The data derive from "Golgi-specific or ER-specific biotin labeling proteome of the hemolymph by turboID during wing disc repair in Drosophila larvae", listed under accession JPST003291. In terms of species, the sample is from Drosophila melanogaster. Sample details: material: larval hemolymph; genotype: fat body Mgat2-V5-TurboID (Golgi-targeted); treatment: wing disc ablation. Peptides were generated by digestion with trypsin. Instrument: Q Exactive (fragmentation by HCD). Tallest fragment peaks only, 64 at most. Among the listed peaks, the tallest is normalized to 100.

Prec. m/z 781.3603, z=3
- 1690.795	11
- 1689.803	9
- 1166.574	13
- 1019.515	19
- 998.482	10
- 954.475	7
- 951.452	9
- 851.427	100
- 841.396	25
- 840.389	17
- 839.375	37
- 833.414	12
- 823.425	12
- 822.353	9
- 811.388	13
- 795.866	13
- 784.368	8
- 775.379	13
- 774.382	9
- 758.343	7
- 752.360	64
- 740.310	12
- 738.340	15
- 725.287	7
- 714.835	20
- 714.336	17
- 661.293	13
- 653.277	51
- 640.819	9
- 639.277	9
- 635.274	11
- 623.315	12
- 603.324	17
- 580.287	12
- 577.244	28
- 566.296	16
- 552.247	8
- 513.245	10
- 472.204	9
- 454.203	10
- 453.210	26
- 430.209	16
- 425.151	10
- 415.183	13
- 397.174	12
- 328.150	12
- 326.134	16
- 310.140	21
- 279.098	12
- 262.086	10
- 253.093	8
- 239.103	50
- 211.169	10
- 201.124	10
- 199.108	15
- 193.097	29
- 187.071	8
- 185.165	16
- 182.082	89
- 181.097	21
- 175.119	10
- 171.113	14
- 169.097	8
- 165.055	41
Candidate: LSHDLGEVPAFNM(ox)YVPTESGY
Probability correct: 99%
Mods: oxidation on M13; Molecular formula: C105H152N24O35S; Error: +0.8 ppm; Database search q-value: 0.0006; Measured neutral mass: 2341.059 Da; Termini: one end was not made by the enzyme; Residues whose order the peaks leave open: L1-S2, H3-D4, P9-A10, P16-E18
Marked peaks: PA internal (169.10), LG internal (171.11), PT-H2O internal (181.10), y1 (182.08), GE internal (187.07), PT internal (199.11), b2 (201.12), y2 (239.10), HD internal (253.09), NM(ox) internal (262.09), PTE-H2O internal (310.14), y3 (326.13), PTE internal (328.15), DLGE internal (415.18), NM(ox)Y internal (425.15), PAFN internal (430.21), b4 (453.21), PTESG internal (472.20), b5 (566.30), PAFNM(ox) internal (577.24), b6 (623.32), y6-H2O (635.27), b12++ (640.82), y6 (653.28), b13++ (714.34), b13++ iso1 (714.84), PAFNM(ox)Y internal (740.31), b7 (752.36), b14++ (795.87), b8-H2O (833.41), b8 (851.43), b10 (1019.52), b11 (1166.57), b15 (1689.80), b15 iso1 (1690.80)